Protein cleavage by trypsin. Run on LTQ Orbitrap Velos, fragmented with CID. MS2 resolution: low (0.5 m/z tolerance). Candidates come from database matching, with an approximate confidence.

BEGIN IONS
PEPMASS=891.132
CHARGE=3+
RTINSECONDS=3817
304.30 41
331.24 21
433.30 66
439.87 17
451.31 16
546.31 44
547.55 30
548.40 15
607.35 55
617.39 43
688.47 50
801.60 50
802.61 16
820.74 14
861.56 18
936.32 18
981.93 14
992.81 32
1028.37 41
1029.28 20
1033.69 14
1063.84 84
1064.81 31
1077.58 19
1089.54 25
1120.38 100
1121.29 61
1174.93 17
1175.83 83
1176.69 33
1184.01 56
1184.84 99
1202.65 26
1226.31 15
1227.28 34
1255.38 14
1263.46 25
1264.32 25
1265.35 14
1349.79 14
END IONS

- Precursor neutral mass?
  2670.374 Da, calculated as (m/z − 1.00728) × 3.

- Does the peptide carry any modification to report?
  Yes. Mods: an iTRAQ 8-plex tag on the N-terminus and carbamidomethylation on C7.

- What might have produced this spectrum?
    (+304.21)-QLAALAC(+57.02)GLFVESEGVDFERR 0.99

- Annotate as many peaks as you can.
  331.24 is y2; 607.35 is y4; 304.30 is y4(2+); 439.87 is y7(2+); 820.74 is y14(2+); 936.32 is y16(2+); 992.81 is y17(2+); 1028.37 is y18(2+); 1063.84 is y19(2+); 1120.38 is y20(2+); 433.30 is b1; 546.31 is b2; 617.39 is b3; 688.47 is b4; 801.60 is b5; 1089.54 is b8; 1202.65 is b9; 1349.79 is b10; 1077.58 is y9-NH3; 802.61 is b5 M+1

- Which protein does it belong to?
  UTP20 small subunit processome component (Utp20, F1LXT3, Rattus norvegicus), residues 2389 to 2409.

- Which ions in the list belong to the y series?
  y2, y4, y7, y14, y16, y17, y18, y19 and y20.